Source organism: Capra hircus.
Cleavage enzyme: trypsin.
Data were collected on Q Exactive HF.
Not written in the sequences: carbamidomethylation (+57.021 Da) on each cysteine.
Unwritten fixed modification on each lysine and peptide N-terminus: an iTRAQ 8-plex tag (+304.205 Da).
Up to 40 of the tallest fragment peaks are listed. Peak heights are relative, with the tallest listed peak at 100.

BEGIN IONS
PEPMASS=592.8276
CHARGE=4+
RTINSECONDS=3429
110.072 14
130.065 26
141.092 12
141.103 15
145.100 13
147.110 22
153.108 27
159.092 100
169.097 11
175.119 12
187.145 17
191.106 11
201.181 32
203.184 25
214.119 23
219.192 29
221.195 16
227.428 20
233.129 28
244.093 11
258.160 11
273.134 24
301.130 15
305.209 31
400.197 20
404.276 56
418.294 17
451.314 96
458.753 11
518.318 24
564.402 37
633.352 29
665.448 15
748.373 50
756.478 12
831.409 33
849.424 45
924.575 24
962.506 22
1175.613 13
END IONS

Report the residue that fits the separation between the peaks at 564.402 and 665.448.
That is a gap of 101.046, so it matches threonine (T) (residue mass 101.048).

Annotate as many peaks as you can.
159.092 [imm. W], 214.119 [int. VN], 244.093 [int. NE], 273.134 [int. NW-CO], 301.130 [int. NW], 305.209 [cleaved tag], 400.197 [int. VNW], 404.276 [b_1], 451.314 [y_1], 518.318 [b_2], 564.402 [y_2], 633.352 [b_3], 665.448 [y_3], 748.373 [b_4], 831.409 [b_5-H2O], 849.424 [b_5], 962.506 [b_6], 1175.613 [b_8]

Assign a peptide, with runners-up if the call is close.
VNDDTIVNWVNETLK
Assignment confidence: confident, 99%

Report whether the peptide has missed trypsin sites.
It has none.

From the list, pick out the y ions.
y1, y2 and y3.